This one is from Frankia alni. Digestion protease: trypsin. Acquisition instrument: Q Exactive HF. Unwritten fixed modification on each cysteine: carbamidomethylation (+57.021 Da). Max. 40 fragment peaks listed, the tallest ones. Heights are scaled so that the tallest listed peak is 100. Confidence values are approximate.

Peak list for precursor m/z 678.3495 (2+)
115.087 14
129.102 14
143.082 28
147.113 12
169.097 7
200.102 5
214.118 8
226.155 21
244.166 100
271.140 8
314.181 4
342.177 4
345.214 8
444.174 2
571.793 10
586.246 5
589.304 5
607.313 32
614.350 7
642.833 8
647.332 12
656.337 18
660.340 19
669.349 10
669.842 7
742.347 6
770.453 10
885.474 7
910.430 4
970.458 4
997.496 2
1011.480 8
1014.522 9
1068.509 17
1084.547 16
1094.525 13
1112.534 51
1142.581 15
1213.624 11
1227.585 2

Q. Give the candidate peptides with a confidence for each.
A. AAAGAEDRPATTPK (confident, 99%)

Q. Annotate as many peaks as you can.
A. 147.11 is y1 | 244.17 is y2 | 345.21 is y3 | 614.35 is y6 | 770.45 is y7 | 885.47 is y8 | 1014.52 is y9 | 1142.58 is y11 | 571.79 is y11^2 | 1213.62 is y12 | 607.31 is y12^2 | 642.83 is y13^2 | 143.08 is b2 | 214.12 is b3 | 271.14 is b4 | 342.18 is b5 | 586.25 is b7 | 742.35 is b8 | 910.43 is b10 | 1011.48 is b11 | 1112.53 is b12 | 129.10 is y1-H2O | 226.16 is y2-H2O | 997.50 is y9-NH3 | 1094.53 is b12-H2O | 115.09 is a2 | 314.18 is a5 | 669.35 is precursor-H2O^2 | 669.84 is precursor-NH3^2 | 169.10 is int(PA) | 200.10 is int(AAG)

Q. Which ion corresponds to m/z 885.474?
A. Ion: y8. m/z: 885.474. Corresponds to the last 8 residues (DRPATTPK), charge 1+.